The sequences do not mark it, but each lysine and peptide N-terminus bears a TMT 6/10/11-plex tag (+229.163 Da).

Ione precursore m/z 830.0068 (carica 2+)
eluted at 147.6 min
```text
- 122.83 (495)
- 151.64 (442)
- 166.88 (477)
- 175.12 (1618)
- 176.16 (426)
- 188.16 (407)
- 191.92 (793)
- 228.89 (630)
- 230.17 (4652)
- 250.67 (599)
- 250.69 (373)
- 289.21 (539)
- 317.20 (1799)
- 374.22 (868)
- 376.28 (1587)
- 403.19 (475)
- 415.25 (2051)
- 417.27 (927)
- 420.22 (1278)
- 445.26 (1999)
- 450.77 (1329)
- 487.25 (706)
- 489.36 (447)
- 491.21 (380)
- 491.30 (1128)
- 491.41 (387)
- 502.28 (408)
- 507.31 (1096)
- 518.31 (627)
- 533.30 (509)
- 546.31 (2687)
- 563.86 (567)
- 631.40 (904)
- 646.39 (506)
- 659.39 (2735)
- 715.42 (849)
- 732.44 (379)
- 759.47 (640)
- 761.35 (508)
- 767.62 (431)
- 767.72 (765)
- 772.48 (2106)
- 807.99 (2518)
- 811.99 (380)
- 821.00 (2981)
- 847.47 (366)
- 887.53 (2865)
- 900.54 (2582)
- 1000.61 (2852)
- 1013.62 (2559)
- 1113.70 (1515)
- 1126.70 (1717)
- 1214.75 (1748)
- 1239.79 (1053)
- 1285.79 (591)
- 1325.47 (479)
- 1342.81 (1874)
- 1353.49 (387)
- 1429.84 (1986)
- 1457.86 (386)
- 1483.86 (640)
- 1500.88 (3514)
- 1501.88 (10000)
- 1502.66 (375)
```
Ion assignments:
y1 +R: 175.12
y4 +GTS: 420.22
y5 +I: 533.30
y6 +L: 646.39
y7 +L: 759.47
y9 +GA: 887.53
y10 +L: 1000.61
y11 +I: 1113.70
y12 +T: 1214.75
y13 +A: 1285.79
y14 +G: 1342.81
b1 +S: 317.20
b2 +G: 374.22
b3 +A: 445.26
b4 +T: 546.31
b5 +I: 659.39
b6 +L: 772.48
b8 +GA: 900.54
b9 +L: 1013.62
b10 +L: 1126.70
b11 +I: 1239.79
y4-NH3: 403.19
a1: 289.21
a3: 417.27
a4: 518.31
a5: 631.40
parent-H2O^2+: 821.00
tag ion: 230.17
Putative peptide: SGATILGALLIGTSR
Confidence: 0.99
Molecular formula: C70[13C]4H132N19[15N]O22; Precursor mass error: +3.7 ppm; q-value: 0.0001; Taxon: Lacticaseibacillus rhamnosus; Precursor neutral mass: 1657.999 Da

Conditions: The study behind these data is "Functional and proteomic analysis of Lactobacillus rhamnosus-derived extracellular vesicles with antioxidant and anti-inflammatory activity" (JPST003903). Taxon: Lacticaseibacillus rhamnosus. Recorded for this sample: strain: BS-Pro-8 (KCTC 15876BP); material: bacterial vesicles (extracellular vesicles and cell-derived vesicles, pooled); method: TMT 6-plex, nano-LC C18, Orbitrap Exploris 480; tmt channels: extracellular vesicles and cell-derived vesicles. The peptides result from digestion with trypsin. MS2 fragmentation method: HCD.